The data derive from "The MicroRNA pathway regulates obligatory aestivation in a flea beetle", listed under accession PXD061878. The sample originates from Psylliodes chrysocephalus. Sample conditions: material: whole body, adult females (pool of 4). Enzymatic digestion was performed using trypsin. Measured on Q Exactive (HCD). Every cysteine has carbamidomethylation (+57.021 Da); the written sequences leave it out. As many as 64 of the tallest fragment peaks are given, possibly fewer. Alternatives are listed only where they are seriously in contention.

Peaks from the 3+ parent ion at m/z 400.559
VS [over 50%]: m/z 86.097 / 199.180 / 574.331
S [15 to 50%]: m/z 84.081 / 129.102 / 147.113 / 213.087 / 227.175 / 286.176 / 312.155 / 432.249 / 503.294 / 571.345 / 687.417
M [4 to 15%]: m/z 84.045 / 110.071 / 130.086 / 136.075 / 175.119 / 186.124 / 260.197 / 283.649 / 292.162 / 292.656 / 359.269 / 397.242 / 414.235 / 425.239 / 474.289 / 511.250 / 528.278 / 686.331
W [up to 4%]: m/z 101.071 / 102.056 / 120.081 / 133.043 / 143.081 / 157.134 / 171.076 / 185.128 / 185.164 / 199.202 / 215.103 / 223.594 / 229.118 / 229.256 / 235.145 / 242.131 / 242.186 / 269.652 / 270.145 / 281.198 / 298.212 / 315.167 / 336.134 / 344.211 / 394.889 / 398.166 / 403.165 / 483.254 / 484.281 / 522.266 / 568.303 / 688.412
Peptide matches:
1) GKLDNTPDVIK, 99%
Formula: C52H90N14O18 | Share of listed intensity explained: 44% | Bond coverage: 8 of 10 | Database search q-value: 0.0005 | Protein: Isocitrate dehydrogenase [NADP] (PSYICH_LOCUS5210, A0A9P0CM69) | Position in protein: 376-386 | Organism: Psylliodes chrysocephalus | Neutral mass: 1198.655 Da | Stretches of unproven order: G1-K2, L3-D4
Ion assignments:
  147.113 y1
  260.197 y2
  359.269 y3
  474.289 y4
  571.345 y5
  286.176 y5^2
  186.124 b2
  414.235 b4
  528.278 b5
  315.167 b6^2
  129.102 y1-H2O
  130.086 y1-NH3
  242.186 y2-H2O
  281.198 b3-H2O
  511.250 b5-NH3
  312.155 internal PDV
  425.239 internal PDVI
  84.081 imm(K-NH3)
  86.097 imm(L/I)